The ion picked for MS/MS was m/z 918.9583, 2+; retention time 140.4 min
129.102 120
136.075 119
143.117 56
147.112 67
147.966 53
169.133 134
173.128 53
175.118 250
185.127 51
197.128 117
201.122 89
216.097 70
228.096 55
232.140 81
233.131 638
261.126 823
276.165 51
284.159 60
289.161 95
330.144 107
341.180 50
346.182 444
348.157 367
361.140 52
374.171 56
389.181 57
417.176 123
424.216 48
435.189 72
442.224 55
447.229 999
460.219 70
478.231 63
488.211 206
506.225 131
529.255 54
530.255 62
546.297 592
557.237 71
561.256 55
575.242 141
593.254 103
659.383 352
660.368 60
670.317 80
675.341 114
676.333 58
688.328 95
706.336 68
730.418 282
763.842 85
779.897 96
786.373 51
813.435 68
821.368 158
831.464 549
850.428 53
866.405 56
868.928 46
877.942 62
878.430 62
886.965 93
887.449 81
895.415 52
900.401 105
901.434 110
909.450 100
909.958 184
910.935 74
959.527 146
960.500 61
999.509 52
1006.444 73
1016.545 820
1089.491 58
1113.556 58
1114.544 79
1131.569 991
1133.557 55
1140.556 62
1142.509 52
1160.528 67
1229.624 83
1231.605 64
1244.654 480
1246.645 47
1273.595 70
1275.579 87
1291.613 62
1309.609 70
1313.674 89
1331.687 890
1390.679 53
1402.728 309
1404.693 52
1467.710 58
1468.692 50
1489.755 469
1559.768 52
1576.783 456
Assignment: M[+15.9949]LSSASLDGQTALVTGGGR, confident
Chemical formula: C74H129N23O29S
Error: -1.5 ppm
Explained intensity: 79%
Order taken from the database: M1-L2
Fragment matches: y5 447.229, y12 1131.569, y14 1331.687, b2 261.126, y11 1016.545, a2 233.131, y6 546.297, y9 831.464, y13 1244.654, y16 1489.755, y17 1576.783, y4 346.182, b3 348.157, y7 659.383, y15 1402.728, y8 730.418, y1 175.118, b5-18 488.211, precursor-18(2+) 909.958, b8 821.368, y10 959.527, b6-18 575.242, b5 506.225, b4-18 417.176, b2-64 197.128, b3-18 330.144, b6 593.254, y17-18(2+) 779.897, b7-18 688.328, y3 289.161, y14-18 1313.674, internal LS 201.122, y2 232.140, y12-17 1114.544, b10 1006.444, b4 435.189, b13-18 1273.595, internal TGG 216.097, b7 706.336, b12-18 1160.528, a5 478.231, b13 1291.613, b3-64 284.159, b11-18 1089.491, y12-18 1113.556, b5-64 442.224, b6-64 529.255, internal LS-28 173.128, b14 1390.679, y11-17 999.509, y17-17 1559.768, internal AL 185.127

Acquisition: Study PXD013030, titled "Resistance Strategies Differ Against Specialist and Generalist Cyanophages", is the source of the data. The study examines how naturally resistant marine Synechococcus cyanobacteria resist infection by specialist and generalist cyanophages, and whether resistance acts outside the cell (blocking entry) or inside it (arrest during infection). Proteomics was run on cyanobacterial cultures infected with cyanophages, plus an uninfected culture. The sample: organism: Synechococcus; treatment: cyanophage infection. The peptides result from digestion with trypsin. Which instrument and fragmentation? Q Exactive and HCD.